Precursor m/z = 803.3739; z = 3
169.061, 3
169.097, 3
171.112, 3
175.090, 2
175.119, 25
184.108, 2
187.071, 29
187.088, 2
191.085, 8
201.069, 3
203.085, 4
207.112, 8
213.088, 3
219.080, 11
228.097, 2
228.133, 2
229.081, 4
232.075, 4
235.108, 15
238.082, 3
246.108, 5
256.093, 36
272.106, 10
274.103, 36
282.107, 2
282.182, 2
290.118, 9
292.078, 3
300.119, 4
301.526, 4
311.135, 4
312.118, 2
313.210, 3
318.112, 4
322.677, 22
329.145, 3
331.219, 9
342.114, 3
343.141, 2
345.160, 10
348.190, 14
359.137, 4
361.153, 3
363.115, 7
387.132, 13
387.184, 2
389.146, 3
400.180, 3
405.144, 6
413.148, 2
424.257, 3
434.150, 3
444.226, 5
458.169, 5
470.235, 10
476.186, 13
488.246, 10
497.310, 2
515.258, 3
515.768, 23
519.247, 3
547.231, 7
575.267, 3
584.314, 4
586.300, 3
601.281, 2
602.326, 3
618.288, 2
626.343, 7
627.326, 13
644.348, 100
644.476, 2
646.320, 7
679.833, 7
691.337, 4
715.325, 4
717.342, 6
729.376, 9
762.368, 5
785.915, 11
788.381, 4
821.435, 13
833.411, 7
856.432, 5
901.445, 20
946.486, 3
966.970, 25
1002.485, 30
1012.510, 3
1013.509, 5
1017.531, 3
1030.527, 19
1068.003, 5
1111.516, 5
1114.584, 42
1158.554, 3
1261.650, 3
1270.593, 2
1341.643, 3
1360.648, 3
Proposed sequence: DASMAMC[+57.0215]ALVAAADGTIDPSERR [firm]
Modified residues: carbamidomethylation on C7
Calculated monoisotopic mass: 2407.0930 Da
Precursor error: +2.8 ppm
Share of listed intensity explained: 72%
Observed mass: 2407.100 Da
Order taken from the database: D1-A2, A11-D14, G15-D18, P19-E21
Peak labels: 644.348 -> y5, 274.103 -> b3, 256.093 -> b3-H2O, 1002.485 -> y19^2, 187.071 -> b2, 966.970 -> y18^2, 175.119 -> y1, 515.768 -> y9^2, 322.677 -> y5^2, 901.445 -> y17^2, 1030.527 -> y9, 476.186 -> b5, 821.435 -> y16^2, 627.326 -> y5-NH3, 387.132 -> b4-H2O, 219.080 -> internal-SM, 785.915 -> y15^2, 272.106 -> internal-ASM-H2O, 470.235 -> internal-PSER, 345.160 -> internal-C[+57.0215]AL, 290.118 -> internal-ASM, 331.219 -> y2, 729.376 -> y14^2, 191.085 -> internal-SM-CO, 679.833 -> y13^2, 363.115 -> internal-AMC[+57.0215], 626.343 -> y5-H2O, 405.144 -> b4, 246.108 -> a3, 1013.509 -> y9-NH3, 458.169 -> b5-H2O, 1111.516 -> y21^2, 1068.003 -> y20^2, 444.226 -> internal-C[+57.0215]ALV, 203.085 -> internal-MA, 300.119 -> internal-DPS, 232.075 -> internal-C[+57.0215]A, 329.145 -> internal-AAAD, 313.210 -> y2-H2O, 1012.510 -> y9-H2O, 169.061 -> b2-H2O, 434.150 -> internal-AMC[+57.0215]A, 201.069 -> internal-SM-H2O, 292.078 -> internal-MC[+57.0215], 213.088 -> internal-DP, 361.153 -> internal-ASMA, 1341.643 -> y13-NH3, 171.112 -> internal-VA, 175.090 -> internal-MA-CO, 282.107 -> internal-DPS-H2O, 1270.593 -> y12-NH3

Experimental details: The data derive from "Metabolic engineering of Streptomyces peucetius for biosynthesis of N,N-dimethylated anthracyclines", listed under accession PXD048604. The biological material was derived from Streptomyces peucetius subsp. caesius. Protease used: trypsin. The peptide ions were fragmented by HCD; the mass spectrometer was Q Exactive HF.